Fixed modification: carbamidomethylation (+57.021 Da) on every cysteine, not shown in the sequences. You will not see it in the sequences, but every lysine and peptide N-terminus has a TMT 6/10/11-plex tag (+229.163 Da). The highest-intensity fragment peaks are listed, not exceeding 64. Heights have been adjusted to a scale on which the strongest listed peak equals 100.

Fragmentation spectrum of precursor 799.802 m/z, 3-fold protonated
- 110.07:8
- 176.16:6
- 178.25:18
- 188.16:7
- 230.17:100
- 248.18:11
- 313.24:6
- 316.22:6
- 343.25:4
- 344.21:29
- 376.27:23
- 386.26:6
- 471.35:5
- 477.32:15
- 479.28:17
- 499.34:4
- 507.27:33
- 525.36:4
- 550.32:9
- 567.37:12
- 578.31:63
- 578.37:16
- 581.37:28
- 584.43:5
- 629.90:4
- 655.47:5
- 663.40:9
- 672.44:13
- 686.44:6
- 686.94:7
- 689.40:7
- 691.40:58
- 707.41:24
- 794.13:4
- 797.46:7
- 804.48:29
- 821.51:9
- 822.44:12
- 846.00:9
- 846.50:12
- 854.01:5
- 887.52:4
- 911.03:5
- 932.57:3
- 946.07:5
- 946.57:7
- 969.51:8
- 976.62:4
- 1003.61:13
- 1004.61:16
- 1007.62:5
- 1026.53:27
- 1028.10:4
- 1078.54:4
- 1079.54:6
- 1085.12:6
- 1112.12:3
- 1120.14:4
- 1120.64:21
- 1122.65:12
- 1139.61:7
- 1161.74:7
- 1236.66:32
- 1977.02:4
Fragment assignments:
mz,ion
376.27,y1
477.32,y2
578.37,y3
707.41,y4
822.44,y5
969.51,y6
1026.53,y7
1139.61,y8
1236.66,y9
797.46,y10²⁺
854.01,y11²⁺
946.07,y13²⁺
344.21,b1
507.27,b2
578.31,b3
691.40,b4
804.48,b5
1161.74,b6
581.37,b6²⁺
629.90,b7²⁺
686.44,b8²⁺
846.00,b11²⁺
689.40,y4-H2O
316.22,a1
479.28,a2
550.32,a3
663.40,a4
794.13,p-NH3³⁺
471.35,int IK
584.43,int IIK
655.47,int AIIK
230.17,whole tag
686.94,b8²⁺+i
846.50,b11²⁺+i
946.57,y13²⁺+i
Leading candidate: NYAIIKPIGFN(+0.98)ETTK
Probability correct: 99%
Cleavages seen: 14 of 14 | Protein: Integrin beta-8 (Itgb8, Q0VBD0) | Position in protein: 446-460 | Species: Mus musculus

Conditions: Sample species: Mus musculus. Cortex lysed in SDS, S-trap tryptic digestion, N-glycopeptide enrichment by HILIC and multi-lectin (ConA, WGA, RCA120), PNGase F deglycosylation, TMT 10-plex labelling, high-pH fractionation into 15 fractions, Orbitrap Fusion Lumos LC-MS/MS. Experimental condition: material: cerebral cortex; time: adult; extract: N-glycopeptides (HILIC and multi-lectin enrichment, PNGase F deglycosylated); fraction: 13. Enzyme: trypsin. Instrument: Orbitrap Fusion Lumos, HCD.